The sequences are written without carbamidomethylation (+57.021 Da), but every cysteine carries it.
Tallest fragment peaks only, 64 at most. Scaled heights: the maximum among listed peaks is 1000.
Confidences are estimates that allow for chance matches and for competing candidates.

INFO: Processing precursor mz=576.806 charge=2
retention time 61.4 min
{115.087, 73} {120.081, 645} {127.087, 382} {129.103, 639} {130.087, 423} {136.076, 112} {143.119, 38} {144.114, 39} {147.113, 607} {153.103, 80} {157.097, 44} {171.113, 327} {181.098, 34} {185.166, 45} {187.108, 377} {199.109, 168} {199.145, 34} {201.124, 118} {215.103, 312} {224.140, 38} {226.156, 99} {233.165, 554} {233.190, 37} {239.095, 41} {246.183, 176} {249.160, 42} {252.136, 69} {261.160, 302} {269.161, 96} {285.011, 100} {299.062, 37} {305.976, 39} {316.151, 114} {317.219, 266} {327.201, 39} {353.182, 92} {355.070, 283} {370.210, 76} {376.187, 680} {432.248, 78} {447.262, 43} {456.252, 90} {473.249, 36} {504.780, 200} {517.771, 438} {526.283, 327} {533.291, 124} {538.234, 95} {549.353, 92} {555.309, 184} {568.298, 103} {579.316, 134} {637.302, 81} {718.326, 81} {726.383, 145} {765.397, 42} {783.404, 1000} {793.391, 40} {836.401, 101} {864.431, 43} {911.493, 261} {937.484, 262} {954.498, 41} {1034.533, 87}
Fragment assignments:
120.081 → imm F
129.103 → y1-H2O
130.087 → y1-NH3
147.113 → y1
171.113 → a2
181.098 → b2-H2O
199.109 → b2
246.183 → y2
269.161 → internal PK[Carbamyl]
317.219 → y3
353.182 → b3-NH3
370.210 → b3
432.248 → y4
473.249 → internal PK[Carbamyl]GF
517.771 → y9-NH3^2+
526.283 → y9^2+
568.298 → precursor-NH3^2+
579.316 → y5
726.383 → y6
765.397 → y7-H2O
783.404 → y7
836.401 → b7
937.484 → y8-NH3
954.498 → y8
1034.533 → y9-NH3
Top candidate: TPK[Carbamyl]GFFDAVK (0.70) / [Carbamyl]-TPKGFFDAVK (0.20)
These differ only in where the modification sits.
Source protein: Aminotransferase (aspB, Q18BK6)
Protein's organism: Clostridioides difficile
Measured neutral mass: 1151.597 Da

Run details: Source organism: Clostridioides difficile 630. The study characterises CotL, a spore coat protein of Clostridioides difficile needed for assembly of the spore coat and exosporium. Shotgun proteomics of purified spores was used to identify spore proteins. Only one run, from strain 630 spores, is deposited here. Sample conditions: strain: 630; material: spores; extract: total spore proteins, urea 8 M. Protease: trypsin. How were the spectra acquired? On Q Exactive HF, using HCD.